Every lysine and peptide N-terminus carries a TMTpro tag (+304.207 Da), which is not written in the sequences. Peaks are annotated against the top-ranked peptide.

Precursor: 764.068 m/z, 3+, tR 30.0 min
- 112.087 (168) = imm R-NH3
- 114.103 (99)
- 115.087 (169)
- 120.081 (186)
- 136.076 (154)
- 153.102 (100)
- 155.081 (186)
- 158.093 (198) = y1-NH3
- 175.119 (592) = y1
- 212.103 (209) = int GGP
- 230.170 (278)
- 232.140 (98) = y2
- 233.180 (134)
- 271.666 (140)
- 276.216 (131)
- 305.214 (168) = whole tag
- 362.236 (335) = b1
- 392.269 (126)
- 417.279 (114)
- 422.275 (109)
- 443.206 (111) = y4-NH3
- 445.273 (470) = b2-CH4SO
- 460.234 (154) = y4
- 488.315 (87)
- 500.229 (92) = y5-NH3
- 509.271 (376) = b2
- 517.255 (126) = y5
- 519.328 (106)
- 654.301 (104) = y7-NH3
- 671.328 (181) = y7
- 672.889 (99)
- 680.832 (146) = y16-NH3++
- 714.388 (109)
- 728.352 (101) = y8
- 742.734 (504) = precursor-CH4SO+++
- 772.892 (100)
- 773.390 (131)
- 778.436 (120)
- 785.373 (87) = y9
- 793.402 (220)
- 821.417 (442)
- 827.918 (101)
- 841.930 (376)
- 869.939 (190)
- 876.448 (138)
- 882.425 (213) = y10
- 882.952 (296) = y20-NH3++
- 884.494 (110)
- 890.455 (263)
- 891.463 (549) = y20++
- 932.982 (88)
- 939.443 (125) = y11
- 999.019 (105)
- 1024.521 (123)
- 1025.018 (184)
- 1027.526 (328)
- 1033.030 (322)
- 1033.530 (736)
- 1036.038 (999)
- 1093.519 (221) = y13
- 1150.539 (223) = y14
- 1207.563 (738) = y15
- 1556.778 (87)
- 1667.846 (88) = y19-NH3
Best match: GM[+15.9949]PPPLR[+14.0157]GGPGGPGGPGGPMGR
Conf.: 75%
Other candidates: other (25%)
Precursor neutral mass: 2289.182 Da

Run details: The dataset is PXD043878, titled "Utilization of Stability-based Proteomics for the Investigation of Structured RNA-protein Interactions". Taxon: Homo sapiens. Recorded for this sample: strain: LNCaP; material: nuclear lysate. Digestion: trypsin. Peptides were fragmented with HCD and the spectra were recorded on Orbitrap Exploris 480.